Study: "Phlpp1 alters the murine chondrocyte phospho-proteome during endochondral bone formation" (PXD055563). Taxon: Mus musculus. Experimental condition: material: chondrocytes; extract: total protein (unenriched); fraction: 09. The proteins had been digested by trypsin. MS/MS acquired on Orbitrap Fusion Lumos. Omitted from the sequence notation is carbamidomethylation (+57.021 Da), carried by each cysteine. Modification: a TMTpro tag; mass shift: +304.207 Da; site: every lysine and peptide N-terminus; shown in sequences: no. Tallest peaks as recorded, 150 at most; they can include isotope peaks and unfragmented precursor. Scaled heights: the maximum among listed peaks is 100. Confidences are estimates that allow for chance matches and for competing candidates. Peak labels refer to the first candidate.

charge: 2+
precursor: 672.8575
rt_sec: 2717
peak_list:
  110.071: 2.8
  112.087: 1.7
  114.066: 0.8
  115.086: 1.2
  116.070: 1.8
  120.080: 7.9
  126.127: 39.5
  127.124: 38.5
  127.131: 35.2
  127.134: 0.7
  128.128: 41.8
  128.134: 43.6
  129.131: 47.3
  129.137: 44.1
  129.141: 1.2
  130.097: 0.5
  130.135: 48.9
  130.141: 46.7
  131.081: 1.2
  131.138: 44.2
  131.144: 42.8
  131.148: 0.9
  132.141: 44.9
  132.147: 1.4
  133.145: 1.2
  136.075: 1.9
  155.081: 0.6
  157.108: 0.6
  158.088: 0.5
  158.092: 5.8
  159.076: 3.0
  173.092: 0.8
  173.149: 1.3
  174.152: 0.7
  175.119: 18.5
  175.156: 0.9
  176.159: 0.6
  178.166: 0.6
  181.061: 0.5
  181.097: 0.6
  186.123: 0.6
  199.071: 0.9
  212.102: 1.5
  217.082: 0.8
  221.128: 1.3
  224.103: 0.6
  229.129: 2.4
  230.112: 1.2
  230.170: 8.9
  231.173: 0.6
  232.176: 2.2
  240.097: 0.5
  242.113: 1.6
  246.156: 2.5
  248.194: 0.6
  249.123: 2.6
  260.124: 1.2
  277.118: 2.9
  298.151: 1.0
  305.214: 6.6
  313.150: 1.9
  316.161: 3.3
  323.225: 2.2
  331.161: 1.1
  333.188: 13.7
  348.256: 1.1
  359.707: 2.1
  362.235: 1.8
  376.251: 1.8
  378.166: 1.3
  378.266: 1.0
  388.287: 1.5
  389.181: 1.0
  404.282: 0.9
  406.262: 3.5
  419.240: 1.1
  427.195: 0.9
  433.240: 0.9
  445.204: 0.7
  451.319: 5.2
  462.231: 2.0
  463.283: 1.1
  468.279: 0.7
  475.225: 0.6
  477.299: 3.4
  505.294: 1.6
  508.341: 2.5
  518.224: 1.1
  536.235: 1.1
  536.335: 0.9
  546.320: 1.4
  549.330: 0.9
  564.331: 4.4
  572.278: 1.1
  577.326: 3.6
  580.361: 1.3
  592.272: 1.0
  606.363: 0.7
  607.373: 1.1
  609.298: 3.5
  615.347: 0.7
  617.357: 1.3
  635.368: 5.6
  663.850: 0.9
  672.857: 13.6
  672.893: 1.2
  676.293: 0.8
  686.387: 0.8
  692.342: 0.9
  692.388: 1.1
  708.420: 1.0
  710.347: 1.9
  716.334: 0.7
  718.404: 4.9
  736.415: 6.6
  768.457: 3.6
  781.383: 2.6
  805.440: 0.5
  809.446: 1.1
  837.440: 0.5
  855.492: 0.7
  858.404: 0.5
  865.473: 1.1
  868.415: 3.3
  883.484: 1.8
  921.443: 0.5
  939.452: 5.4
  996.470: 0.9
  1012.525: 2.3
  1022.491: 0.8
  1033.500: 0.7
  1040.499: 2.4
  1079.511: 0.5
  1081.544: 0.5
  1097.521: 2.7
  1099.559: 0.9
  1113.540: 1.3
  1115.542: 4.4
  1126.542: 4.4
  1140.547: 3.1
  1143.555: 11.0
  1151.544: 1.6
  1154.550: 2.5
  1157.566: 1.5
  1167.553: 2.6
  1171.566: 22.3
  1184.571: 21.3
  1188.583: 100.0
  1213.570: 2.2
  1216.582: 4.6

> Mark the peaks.
130.135 = tag reporter; 129.131 = tag reporter; 130.141 = tag reporter; 132.141 = tag reporter; 131.138 = tag reporter; 129.137 = tag reporter; 128.134 = tag reporter; 131.144 = tag reporter; 128.128 = tag reporter; 126.127 = tag reporter; 127.124 = tag reporter; 127.131 = tag reporter; 175.119 = y1; 333.188 = y3; 672.857 = prec++; 120.080 = immonium F; 305.214 = cleaved tag; 736.415 = b5; 158.092 = y1-NH3; 635.368 = b4; 939.452 = y9; 718.404 = b5-H2O; 564.331 = b3; 609.298 = y5; 406.262 = b1; 477.299 = b2; 868.415 = y8; 316.161 = y3-NH3; 781.383 = y7; 246.156 = y2; 229.129 = y2-NH3; 1012.525 = b7; 462.231 = y4; 710.347 = y6; 883.484 = b6; 112.087 = immonium R-NH3; 242.113 = internal-SAT-H2O; 212.102 = internal-ASA-H2O; 132.147 = tag reporter; 546.320 = b3-H2O; 617.357 = b4-H2O; 378.166 = internal-TFE; 129.141 = tag reporter; 260.124 = internal-SAT; 230.112 = internal-ASA; 133.145 = tag reporter; 331.161 = internal-ASAT; 607.373 = a4; 865.473 = b6-H2O; 592.272 = y5-NH3; 378.266 = a1; 708.420 = a5; 536.335 = a3; 663.850 = prec-H2O++; 131.148 = tag reporter; 1099.559 = b8; 855.492 = a6; 127.134 = tag reporter; 445.204 = y4-NH3; 157.108 = y1-H2O; 1081.544 = b8-H2O; 921.443 = y9-H2O

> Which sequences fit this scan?
1. TASATFESAR (prob. 99%)

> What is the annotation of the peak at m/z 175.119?
Identity of m/z 175.119: y1 - the last residue (R), charge 1+.

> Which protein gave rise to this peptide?
Zinc transporter ZIP11 (Slc39a11, Q8BWY7), residues 222 to 231.